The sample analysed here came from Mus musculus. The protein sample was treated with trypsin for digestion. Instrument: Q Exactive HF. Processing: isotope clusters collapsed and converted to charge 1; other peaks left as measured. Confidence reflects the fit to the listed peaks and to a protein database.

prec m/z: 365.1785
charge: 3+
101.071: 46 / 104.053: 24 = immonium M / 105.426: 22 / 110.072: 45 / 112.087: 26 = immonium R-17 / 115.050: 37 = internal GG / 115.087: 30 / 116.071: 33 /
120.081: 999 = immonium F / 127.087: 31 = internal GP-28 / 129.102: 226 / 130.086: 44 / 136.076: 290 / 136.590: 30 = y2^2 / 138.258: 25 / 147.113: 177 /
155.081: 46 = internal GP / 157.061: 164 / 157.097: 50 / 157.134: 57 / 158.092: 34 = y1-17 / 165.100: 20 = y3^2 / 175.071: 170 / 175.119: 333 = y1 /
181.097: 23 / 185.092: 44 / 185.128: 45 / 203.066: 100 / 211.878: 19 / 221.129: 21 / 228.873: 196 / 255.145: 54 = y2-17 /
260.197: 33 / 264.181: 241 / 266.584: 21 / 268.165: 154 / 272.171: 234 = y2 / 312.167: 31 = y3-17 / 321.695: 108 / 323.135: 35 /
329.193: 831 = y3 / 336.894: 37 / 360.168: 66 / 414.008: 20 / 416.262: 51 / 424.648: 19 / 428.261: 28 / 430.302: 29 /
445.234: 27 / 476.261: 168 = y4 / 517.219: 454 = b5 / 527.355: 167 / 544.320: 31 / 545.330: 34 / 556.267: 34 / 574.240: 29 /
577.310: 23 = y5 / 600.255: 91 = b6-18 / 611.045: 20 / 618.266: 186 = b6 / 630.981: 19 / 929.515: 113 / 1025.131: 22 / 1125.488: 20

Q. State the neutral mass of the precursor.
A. Neutral mass: 1092.514 Da; formula: (m/z − 1.00728) × 3.

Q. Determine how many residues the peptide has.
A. Length: 10 residues.

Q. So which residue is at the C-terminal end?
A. Arginine, written R.

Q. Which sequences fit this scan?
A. MRGGDTFGPR
Assignment confidence: confident, 99%

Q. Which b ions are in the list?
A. b5 and b6.

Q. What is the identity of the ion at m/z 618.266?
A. The ion observed at m/z 618.266 is b6. It represents the first 6 residues (MRGGDT), charge 1+.

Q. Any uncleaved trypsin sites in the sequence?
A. 1 missed, following R2.